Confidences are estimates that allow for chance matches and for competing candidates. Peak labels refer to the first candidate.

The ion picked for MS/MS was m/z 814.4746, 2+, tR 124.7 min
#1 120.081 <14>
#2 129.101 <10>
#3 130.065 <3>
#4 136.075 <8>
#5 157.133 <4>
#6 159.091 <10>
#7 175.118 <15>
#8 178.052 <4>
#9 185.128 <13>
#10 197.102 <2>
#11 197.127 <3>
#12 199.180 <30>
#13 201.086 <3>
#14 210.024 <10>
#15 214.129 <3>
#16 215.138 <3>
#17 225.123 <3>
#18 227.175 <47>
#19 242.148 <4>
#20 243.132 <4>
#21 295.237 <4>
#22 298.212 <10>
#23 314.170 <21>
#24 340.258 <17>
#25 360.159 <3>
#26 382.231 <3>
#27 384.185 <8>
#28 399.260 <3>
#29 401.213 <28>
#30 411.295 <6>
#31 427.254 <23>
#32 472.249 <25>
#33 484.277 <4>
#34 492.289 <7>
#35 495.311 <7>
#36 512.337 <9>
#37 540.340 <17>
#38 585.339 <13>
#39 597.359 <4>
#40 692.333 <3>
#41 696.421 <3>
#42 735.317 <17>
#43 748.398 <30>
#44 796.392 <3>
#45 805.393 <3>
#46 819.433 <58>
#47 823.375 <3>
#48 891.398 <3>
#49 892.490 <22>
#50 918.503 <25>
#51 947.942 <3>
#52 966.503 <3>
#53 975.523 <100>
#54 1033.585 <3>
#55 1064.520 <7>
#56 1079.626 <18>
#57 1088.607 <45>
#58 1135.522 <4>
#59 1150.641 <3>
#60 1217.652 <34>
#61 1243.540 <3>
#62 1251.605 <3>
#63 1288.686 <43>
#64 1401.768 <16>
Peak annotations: y1 175.118, y3 401.213, y4 472.249, y5 585.339, y6 748.398, y7 819.433, y8 918.503, y9 975.523, y10 1088.607, y11 1217.652, y12 1288.686, y13 1401.768, b2 227.175, b3 340.258, b4 411.295, b5 540.340, y3-NH3 384.185, a2 199.180, internal-LA-CO 157.133, internal-LA 185.128, internal-AE 201.086, internal-EL-CO 215.138, internal-EL-H2O 225.123, internal-EL 243.132, internal-LLA 298.212, internal-LAE 314.170, internal-LLAE 427.254, Y immonium 136.075
Call: LLLAELGVAYLAPER (99%)
Molecular formula: C76H126N18O21
Monoisotopic mass: 1626.9345 Da
Error: +0.1 ppm
Intensity explained: 76%
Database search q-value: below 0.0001
Organism: Pseudomonas aeruginosa
Observed mass: 1626.935 Da
Residues the ladder does not order: P13-E14

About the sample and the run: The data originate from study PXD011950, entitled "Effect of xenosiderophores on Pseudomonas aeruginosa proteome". In terms of species, the sample is from Pseudomonas aeruginosa PAO1. Sample conditions: strain: PAO1; material: cell lysate; medium: iron-starvation medium. The peptides result from digestion with trypsin. The mass spectrometer was Q Exactive.